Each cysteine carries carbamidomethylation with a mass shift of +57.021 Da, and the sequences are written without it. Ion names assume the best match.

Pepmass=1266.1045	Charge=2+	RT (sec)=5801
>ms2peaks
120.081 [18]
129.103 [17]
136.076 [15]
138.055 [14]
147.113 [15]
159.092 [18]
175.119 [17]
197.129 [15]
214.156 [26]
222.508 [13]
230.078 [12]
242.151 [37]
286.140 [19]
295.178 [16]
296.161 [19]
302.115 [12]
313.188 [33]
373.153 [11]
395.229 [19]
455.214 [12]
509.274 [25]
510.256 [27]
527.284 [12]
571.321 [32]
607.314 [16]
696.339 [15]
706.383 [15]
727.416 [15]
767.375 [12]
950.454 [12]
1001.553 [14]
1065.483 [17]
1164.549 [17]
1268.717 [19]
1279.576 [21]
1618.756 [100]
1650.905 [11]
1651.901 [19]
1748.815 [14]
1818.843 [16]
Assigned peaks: 147.11 y1, 607.31 y5, 706.38 y6, 950.45 y8, 1065.48 y9, 1164.55 y10, 1279.58 y11, 1618.76 y14, 1818.84 y16, 242.15 b2, 313.19 b3, 527.28 b5, 129.10 y1-H2O, 295.18 b3-H2O, 296.16 b3-NH3, 395.23 b4-NH3, 509.27 b5-H2O, 510.26 b5-NH3, 696.34 b6-NH3, 767.38 b7-NH3, 214.16 a2, 286.14 int. AVD, 302.12 int. DW, 373.15 int. DWA, 455.21 int. PEID, 159.09 immonium W
What it could be:
1. QIAVDWAEPEIDVDEDVMETVK (near certain)
Formula: C110H171N25O41S; Intensity explained: 71%; Precursor neutral mass: 2530.194 Da; Stretches of unproven order: Q1-I2, V4-D5, A7-E8, P9-I11, E15-D16, M18-V21

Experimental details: Material from Homo sapiens was analysed. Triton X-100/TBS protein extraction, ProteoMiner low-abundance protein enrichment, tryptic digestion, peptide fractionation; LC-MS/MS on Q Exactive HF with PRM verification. Experimental condition: material: kidney tissue; method: LC-MS/MS, Q Exactive HF. Fragmentation by HCD.